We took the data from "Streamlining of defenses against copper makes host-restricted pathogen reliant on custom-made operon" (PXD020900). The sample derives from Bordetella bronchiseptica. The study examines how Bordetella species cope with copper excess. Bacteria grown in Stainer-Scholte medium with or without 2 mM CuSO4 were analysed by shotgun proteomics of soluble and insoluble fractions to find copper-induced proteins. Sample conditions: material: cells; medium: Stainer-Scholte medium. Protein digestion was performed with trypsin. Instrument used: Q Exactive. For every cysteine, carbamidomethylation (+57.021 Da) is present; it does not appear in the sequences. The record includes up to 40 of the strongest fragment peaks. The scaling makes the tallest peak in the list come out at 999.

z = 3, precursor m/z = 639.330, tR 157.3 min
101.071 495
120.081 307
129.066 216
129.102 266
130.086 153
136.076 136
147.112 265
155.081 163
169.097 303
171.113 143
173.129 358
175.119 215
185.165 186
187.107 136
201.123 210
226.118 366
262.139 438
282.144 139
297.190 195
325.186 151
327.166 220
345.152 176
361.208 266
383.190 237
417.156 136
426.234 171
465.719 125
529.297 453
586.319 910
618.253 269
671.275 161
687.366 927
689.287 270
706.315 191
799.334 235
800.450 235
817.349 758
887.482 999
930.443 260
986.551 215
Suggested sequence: PTTTCGAQLVSLTGPAVDK - almost certain, 99%
Calculated mass: 1914.9721 Da; Intensity explained: 84%; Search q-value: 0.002; Cleavage: one end was not made by the enzyme; Order taken from the database: P1-G6, P15-A16
Peak identities: [(101.071, "immonium Q"), (129.066, "internal GA"), (129.102, "y1-H2O"), (130.086, "y1-NH3"), (147.112, "y1"), (155.081, "internal GP"), (169.097, "internal PA"), (171.113, "a2"), (173.129, "internal SL-CO"), (187.107, "internal VS"), (201.123, "internal SL"), (226.118, "internal GPA"), (262.139, "y2"), (282.144, "b3-H2O"), (325.186, "internal GPAV"), (327.166, "internal TGPA"), (361.208, "y3"), (383.190, "b4-H2O"), (417.156, "internal CGAQ"), (529.297, "y5"), (586.319, "y6"), (618.253, "b6"), (671.275, "b7-H2O"), (687.366, "y7"), (689.287, "b7"), (799.334, "b8-H2O"), (800.450, "y8"), (817.349, "b8"), (887.482, "y9"), (986.551, "y10")]